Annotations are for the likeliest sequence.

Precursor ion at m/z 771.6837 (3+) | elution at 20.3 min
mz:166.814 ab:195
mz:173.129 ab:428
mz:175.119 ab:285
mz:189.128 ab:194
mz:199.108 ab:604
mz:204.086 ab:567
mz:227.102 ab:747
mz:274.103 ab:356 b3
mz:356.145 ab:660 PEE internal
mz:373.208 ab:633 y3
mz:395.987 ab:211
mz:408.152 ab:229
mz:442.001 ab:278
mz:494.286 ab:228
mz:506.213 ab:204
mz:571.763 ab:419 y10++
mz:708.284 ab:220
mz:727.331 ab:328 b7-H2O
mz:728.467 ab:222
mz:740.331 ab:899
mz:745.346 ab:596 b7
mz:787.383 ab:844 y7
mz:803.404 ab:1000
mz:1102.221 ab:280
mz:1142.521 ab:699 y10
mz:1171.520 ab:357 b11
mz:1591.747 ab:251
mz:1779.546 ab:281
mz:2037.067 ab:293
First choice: SGESQKQPEEAPEEPESTPEK, strong, 90%
Mods: none | Theoretical neutral mass: 2312.0292 Da | Matched intensity: 39% | Bond coverage: 5 of 20 | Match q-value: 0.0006 | From protein: non-specific serine/threonine protein kinase (SLK, A0A671WEK7) | Position in protein: 507-527 | Order taken from the database: S1-E3, S4-Q7, P8-A11, P12-E14, P15-T18, P19-K21

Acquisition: Species sampled: Sparus aurata. Sample conditions: material: skin mucus; treatment: hypoxia. The protease here was trypsin. Instrument used: Q Exactive.